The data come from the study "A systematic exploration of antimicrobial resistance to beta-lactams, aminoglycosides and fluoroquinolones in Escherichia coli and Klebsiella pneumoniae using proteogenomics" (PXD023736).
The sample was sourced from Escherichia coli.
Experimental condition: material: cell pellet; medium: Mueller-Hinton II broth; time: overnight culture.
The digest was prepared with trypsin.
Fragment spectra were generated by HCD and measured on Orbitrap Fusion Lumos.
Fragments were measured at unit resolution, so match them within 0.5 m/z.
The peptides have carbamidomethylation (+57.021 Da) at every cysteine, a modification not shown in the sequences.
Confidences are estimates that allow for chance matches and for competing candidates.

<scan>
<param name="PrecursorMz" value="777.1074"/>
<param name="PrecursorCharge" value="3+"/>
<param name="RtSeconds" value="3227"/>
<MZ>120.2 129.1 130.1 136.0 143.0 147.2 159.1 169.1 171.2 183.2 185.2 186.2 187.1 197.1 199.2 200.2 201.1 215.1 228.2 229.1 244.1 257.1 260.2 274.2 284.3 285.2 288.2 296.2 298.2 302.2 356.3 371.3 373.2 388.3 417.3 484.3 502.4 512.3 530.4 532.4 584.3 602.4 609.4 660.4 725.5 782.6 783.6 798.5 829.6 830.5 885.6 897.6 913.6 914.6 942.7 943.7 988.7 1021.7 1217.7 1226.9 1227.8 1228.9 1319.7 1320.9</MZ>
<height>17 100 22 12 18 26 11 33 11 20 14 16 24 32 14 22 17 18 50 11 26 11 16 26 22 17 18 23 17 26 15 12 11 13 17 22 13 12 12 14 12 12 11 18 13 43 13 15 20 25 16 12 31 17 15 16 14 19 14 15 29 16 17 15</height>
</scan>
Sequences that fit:
1. AKSTLTPVVISNMDEIKELIK, probability 99%
Modifications: none; Molecular formula: C103H181N25O33S; Theoretical neutral mass: 2328.2974 Da; Mass error: +1.3 ppm; Explained intensity: 31%; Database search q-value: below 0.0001; Protein match: PTS system glucose-specific EIIA component (crr, P69783); Position in protein: 132-152; Neutral mass: 2328.300 Da; Order not shown by the fragments: A1-K2, S3-T4, L5-T6, P7-V8, S11-K17
Identified fragments: 147.2 is y1 | 260.2 is y2 | 373.2 is y3 | 187.1 is y3²⁺ | 502.4 is y4 | 1319.7 is y11 | 660.4 is y11²⁺ | 200.2 is b2 | 388.3 is b4 | 602.4 is b6 | 798.5 is b8 | 897.6 is b9 | 129.1 is y1-H2O | 356.3 is y3-NH3 | 725.5 is y6-H2O | 183.2 is b2-NH3 | 584.3 is b6-H2O | 484.3 is b5-NH3 or y4-H2O | 1320.9 is y11 M+1